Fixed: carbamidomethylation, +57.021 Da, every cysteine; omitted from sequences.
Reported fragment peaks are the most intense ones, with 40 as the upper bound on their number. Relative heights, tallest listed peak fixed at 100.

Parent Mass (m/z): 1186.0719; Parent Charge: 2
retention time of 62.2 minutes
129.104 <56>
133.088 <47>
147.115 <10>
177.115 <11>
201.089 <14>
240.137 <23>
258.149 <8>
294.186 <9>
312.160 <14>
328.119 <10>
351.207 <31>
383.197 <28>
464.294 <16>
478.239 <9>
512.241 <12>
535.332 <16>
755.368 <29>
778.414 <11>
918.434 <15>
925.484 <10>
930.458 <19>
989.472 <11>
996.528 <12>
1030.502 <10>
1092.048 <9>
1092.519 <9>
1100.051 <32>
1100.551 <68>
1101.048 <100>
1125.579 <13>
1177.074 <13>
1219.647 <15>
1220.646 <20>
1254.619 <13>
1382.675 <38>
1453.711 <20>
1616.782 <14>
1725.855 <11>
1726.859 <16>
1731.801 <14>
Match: [Gln->pyro-Glu]-QSIAEKDYAGAEEAFNEALGFK [99%]
Mods: cyclisation to pyroglutamate on the N-terminus
Precursor error: +11.7 ppm
Explained intensity: 58%
Cleavages seen: 17 of 21
Observed mass: 2370.129 Da
Order not shown by the fragments: Q1-I3, G10-A11, N16-E17
Peak identities: y1-H2O = 129.104; y1 = 147.115; int AE = 201.089; int EK-H2O = 240.137; int EK = 258.149; y2 = 294.186; b3 = 312.160; y3 = 351.207; b4 = 383.197; y4 = 464.294; int KDYA = 478.239; b5 = 512.241; y5 = 535.332; b7 = 755.368; y7 = 778.414; b8 = 918.434; y8 = 925.484; y17²⁺ = 930.458; b9 = 989.472; y9 = 996.528; y19²⁺ = 1030.502; y10 = 1125.579; p-H2O²⁺ = 1177.074; y11 = 1254.619; y13 = 1382.675; y14 = 1453.711; y15 = 1616.782; y16 = 1731.801

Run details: Sample conditions: material: bacterial cells; medium: meat simulation medium; time: exponential growth phase. The protease here was trypsin. These are HCD spectra acquired on Q Exactive HF-X.